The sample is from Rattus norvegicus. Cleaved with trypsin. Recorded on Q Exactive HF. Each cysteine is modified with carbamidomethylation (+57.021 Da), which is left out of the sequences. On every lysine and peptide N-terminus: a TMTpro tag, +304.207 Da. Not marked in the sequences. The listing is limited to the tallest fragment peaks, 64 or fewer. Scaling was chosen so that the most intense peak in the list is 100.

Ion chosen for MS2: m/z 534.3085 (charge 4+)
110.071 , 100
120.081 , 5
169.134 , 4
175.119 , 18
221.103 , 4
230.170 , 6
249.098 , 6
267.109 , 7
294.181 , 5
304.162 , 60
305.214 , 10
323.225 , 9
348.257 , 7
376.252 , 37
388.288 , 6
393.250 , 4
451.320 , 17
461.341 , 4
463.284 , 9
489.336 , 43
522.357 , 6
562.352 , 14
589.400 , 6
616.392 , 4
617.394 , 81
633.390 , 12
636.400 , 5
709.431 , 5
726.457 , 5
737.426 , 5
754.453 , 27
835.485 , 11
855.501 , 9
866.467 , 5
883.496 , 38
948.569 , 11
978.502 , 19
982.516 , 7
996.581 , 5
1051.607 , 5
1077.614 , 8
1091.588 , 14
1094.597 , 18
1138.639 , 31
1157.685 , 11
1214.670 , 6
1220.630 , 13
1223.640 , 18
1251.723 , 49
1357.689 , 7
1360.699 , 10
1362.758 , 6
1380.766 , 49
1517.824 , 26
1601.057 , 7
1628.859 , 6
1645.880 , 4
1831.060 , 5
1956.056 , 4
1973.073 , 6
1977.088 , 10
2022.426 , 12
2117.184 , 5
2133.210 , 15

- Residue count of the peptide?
  Peptide length = 13 residues.

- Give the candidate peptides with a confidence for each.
  AIQHEISSLKDER
Assignment confidence: 99%

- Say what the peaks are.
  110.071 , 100 [imm H]
120.081 , 5 [?]
169.134 , 4 [?]
175.119 , 18 [y1]
221.103 , 4 [?]
230.170 , 6 [?]
249.098 , 6 [int(HE-18)]
267.109 , 7 [int(HE)]
294.181 , 5 [?]
304.162 , 60 [y2]
305.214 , 10 [cleaved tag]
323.225 , 9 [?]
348.257 , 7 [a1]
376.252 , 37 [b1]
388.288 , 6 [?]
393.250 , 4 [?]
451.320 , 17 [?]
461.341 , 4 [a2]
463.284 , 9 [?]
489.336 , 43 [b2]
522.357 , 6 [?]
562.352 , 14 [?]
589.400 , 6 [a3]
616.392 , 4 [?]
617.394 , 81 [b3]
633.390 , 12 [?]
636.400 , 5 [?]
709.431 , 5 [?]
726.457 , 5 [a4]
737.426 , 5 [b4-17]
754.453 , 27 [b4]
835.485 , 11 [?]
855.501 , 9 [a5]
866.467 , 5 [b5-17]
883.496 , 38 [b5]
948.569 , 11 [?]
978.502 , 19 [?]
982.516 , 7 [?]
996.581 , 5 [b6]
1051.607 , 5 [y6]
1077.614 , 8 [?]
1091.588 , 14 [?]
1094.597 , 18 [?]
1138.639 , 31 [y7]
1157.685 , 11 [?]
1214.670 , 6 [?]
1220.630 , 13 [?]
1223.640 , 18 [?]
1251.723 , 49 [y8]
1357.689 , 7 [?]
1360.699 , 10 [?]
1362.758 , 6 [y9-18]
1380.766 , 49 [y9]
1517.824 , 26 [y10]
1601.057 , 7 [?]
1628.859 , 6 [y11-17]
1645.880 , 4 [y11]
1831.060 , 5 [b11]
1956.056 , 4 [?]
1973.073 , 6 [?]
1977.088 , 10 [?]
2022.426 , 12 [?]
2117.184 , 5 [?]
2133.210 , 15 [?]

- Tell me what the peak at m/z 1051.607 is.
  That's y6 at m/z 1051.607, in other words the last 6 residues (SLKDER), charge 1+.